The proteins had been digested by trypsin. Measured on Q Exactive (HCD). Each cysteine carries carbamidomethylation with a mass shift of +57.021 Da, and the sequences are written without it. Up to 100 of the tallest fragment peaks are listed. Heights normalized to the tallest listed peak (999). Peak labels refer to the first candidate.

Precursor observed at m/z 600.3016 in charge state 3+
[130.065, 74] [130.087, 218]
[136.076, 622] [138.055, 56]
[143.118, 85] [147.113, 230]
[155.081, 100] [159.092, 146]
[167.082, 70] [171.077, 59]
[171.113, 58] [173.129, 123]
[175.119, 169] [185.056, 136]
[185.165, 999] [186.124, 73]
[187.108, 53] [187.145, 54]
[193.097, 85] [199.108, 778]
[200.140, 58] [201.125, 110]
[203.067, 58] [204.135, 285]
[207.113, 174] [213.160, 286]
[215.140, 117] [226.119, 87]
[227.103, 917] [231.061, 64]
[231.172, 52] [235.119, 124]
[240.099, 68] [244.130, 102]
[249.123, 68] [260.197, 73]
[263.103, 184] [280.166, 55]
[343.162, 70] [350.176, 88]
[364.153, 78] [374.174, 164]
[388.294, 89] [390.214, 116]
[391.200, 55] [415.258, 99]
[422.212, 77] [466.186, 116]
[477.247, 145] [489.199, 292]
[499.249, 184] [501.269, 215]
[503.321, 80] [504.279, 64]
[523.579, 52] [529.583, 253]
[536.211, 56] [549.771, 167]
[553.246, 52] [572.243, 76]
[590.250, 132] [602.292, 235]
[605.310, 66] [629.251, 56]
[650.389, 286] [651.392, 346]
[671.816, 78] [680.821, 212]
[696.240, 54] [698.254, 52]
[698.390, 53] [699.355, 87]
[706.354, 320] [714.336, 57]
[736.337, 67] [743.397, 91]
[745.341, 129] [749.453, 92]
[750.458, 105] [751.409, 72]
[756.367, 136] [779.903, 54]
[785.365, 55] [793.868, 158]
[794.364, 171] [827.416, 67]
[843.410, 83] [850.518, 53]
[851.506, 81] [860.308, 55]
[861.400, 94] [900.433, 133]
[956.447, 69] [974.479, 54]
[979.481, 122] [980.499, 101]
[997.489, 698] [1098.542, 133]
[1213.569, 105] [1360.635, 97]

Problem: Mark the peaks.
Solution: a2 185.165, y9 997.489, y6 706.354, int. PEFD 489.199, b2 213.160, y2 204.135, y14+++ 529.583, y1 147.113, y1-NH3 130.087, y12++ 680.821, y9++ 499.249, y14++ isotope 794.364, y10++ 549.771, int. PEF 374.174, y14++ 793.868, immonium W 159.092, y4 477.247, y8 900.433, y10 1098.542, int. PEFDT 590.250, y13++ 745.341, y9-H2O 979.481, y3 390.214, y11 1213.569, y12 1360.635, y7 843.410, y12-H2O++ 671.816, int. FDT 364.153, y7++ 422.212, y2-H2O 186.124, y13-H2O++ 736.337, y5 605.310, y2-NH3 187.108

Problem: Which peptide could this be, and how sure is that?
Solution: VIPEFDTPGHTQSWGK
Confidence: 0.99
Probably co-isolated: DDPHACYSTVFDKLK, charge 3, m/z 599.29; its peaks: b2 231.061, y2 260.197, y3 388.294, y4 503.321, b5 536.211, y5 650.389, b6 696.240, y6 749.453